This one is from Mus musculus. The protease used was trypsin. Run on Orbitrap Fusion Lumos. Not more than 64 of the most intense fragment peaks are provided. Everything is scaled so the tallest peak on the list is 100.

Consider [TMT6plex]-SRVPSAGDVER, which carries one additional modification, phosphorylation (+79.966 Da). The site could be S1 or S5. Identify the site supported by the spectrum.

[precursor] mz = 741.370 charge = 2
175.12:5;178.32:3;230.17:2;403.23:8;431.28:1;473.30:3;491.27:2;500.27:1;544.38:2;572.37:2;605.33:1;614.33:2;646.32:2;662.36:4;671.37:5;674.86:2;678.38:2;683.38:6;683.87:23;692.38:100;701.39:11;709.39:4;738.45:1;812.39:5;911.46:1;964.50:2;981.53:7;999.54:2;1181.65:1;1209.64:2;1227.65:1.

When tested against b(2) at 473.30 and b(3) at 572.37, the placement at S5 holds and the placement at S1 does not. Modification site S5, peptide [TMT6plex]-SRVPS[Phospho]AGDVER.

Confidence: 99%
Assignments:
- y(1), 175.12
- intact tag, 230.17
- y(3), 403.23
- b(2), 473.30
- b(8)-H3PO4++, 491.27
- a(3), 544.38
- b(3), 572.37
- b(10)-H3PO4++, 605.33
- y(6), 646.32
- parent-H3PO4++, 692.38
- b(5)-H3PO4, 738.45
- y(8)-H3PO4, 812.39
- y(9)-H3PO4, 911.46
- b(8)-H3PO4, 981.53
- b(10)-H3PO4, 1209.64